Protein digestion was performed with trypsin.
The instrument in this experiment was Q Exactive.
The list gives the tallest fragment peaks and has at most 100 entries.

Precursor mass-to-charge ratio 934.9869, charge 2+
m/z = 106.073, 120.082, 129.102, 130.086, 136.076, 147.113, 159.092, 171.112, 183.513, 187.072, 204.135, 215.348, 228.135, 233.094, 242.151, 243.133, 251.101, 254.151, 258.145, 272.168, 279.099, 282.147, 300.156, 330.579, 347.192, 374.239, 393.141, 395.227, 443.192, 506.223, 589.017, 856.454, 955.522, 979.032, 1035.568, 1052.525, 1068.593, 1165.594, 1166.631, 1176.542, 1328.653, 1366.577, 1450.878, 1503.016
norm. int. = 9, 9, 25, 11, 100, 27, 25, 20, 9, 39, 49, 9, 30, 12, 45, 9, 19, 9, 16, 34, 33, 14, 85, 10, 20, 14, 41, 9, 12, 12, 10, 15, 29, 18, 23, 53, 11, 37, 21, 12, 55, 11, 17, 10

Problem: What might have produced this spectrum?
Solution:
* EGIIQYLSSDLFEGIGK - 99%

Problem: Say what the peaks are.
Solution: 147.113 [y1], 204.135 [y2], 374.239 [y4], 1052.525 [y10], 1165.594 [y11], 1328.653 [y12], 187.072 [b2], 300.156 [b3], 129.102 [y1-H2O], 130.086 [y1-NH3], 282.147 [b3-H2O], 395.227 [b4-H2O], 171.112 [GI internal], 228.135 [GIG internal], 242.151 [IQ internal], 120.082 [F immonium], 136.076 [Y immonium]

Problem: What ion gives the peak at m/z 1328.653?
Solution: What appears at m/z 1328.653 is y12, namely the last 12 residues (YLSSDLFEGIGK), charge 1+.

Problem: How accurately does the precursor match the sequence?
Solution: The calculated m/z equals 934.9856; accordingly, the error equals +1.3 ppm.

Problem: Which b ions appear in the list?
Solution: b2 and b3.